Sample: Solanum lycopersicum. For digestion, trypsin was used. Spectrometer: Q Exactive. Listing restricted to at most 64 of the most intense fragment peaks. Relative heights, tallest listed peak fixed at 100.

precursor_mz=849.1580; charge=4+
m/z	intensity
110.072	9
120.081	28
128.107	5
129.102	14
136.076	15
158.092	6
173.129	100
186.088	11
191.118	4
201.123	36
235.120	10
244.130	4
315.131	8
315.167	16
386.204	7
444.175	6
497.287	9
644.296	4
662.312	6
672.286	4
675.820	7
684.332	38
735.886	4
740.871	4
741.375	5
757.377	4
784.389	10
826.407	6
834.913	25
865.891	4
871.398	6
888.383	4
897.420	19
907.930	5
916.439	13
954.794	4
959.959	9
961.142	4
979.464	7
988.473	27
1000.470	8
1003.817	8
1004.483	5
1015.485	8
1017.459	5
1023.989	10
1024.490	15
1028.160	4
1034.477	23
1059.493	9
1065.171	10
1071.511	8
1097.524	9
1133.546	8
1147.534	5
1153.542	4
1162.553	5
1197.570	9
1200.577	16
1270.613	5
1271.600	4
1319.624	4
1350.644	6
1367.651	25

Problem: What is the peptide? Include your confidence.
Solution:
  TVNAEELDKAEFAGSYTSLPHVHGNNDNHVK [very high, 99%]

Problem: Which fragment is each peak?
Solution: a2 = 173.129; y12²⁺ = 684.332; b2 = 201.123; F immonium = 120.081; y18²⁺ = 988.473; y12 = 1367.651; y15²⁺ = 834.913; y9 = 1034.477; y8 = 897.420; b3 = 315.167; b11 = 1200.577; Y immonium = 136.076; y19²⁺ M+1 = 1024.490; y1-H2O = 129.102; y16²⁺ = 916.439; int. NA = 186.088; int. PH = 235.120; y29³⁺ = 1065.171; y19²⁺ = 1023.989; y14²⁺ = 784.389; y4 = 497.287; H immonium = 110.072; y22²⁺ = 1197.570; y17²⁺ = 959.959; y20²⁺ = 1097.524; y19-NH3²⁺ = 1015.485; y10 = 1133.546; int. NAE = 315.131; b4 = 386.204; y18-H2O²⁺ = 979.464; y12-NH3²⁺ = 675.820; y12-NH3 = 1350.644; int. NAEE = 444.175; int. NA-CO = 158.092; y15-NH3²⁺ = 826.407; y9-NH3 = 1017.459; y11 = 1270.613; y13²⁺ M+1 = 741.375; y16-NH3²⁺ = 907.930; b6 = 644.296; y13²⁺ = 740.871; y21-NH3²⁺ = 1153.542; b7 = 757.377; int. DK = 244.130

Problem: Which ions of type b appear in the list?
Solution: b2, b3, b4, b6, b7 and b11.

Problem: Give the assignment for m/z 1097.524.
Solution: m/z 1097.524 is identified as y20²⁺, representing the last 20 residues (FAGSYTSLPHVHGNNDNHVK), charge 2+.

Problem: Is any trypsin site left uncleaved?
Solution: 1; cleavage was missed after K9.

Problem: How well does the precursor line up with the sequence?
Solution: m/z calculated: 849.1578. Resulting error: +0.2 ppm.